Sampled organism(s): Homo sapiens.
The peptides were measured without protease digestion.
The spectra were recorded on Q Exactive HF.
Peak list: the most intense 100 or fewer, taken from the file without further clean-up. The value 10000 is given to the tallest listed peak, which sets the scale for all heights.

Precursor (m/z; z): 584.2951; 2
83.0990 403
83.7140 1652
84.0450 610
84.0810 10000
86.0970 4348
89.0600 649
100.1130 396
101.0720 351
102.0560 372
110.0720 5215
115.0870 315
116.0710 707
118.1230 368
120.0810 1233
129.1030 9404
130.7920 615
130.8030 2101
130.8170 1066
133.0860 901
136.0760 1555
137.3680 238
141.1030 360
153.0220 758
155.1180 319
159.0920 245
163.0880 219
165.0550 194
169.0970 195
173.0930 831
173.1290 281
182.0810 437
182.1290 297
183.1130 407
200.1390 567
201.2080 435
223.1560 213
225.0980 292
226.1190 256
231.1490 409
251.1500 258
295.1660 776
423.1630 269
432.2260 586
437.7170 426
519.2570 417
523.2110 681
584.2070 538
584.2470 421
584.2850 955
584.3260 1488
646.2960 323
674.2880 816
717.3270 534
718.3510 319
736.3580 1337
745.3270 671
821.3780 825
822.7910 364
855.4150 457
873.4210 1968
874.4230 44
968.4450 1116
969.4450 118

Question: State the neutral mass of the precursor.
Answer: It is 1166.576 Da, since (m/z − 1.00728) × 2 gives that value.

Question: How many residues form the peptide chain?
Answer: The peptide has 10 residues.

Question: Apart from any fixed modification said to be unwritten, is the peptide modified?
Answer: No, none.

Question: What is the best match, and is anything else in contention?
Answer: KAFSQSSHLY
Est. probability: 99%

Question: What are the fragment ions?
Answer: 84.0450 (immonium Q-NH3), 84.0810 (immonium K-NH3), 86.0970 (immonium L/I), 101.0720 (immonium Q), 110.0720 (immonium H), 120.0810 (immonium F), 136.0760 (immonium Y), 182.0810 (y1), 182.1290 (b2-H2O), 183.1130 (b2-NH3), 200.1390 (b2), 295.1660 (y2), 432.2260 (y3), 519.2570 (y4), 718.3510 (b7-H2O), 736.3580 (b7), 821.3780 (y7), 855.4150 (b8-H2O), 873.4210 (b8), 874.4230 (b8 isotope), 968.4450 (y8), 969.4450 (y8 isotope)

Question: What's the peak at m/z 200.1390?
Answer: Assignment for m/z 200.1390: b2, i.e. the first 2 residues (KA), charge 1+.

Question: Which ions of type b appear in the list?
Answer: b2, b7 and b8.

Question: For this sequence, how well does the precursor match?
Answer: Theoretical m/z = 584.2933, thus error = +3.1 ppm.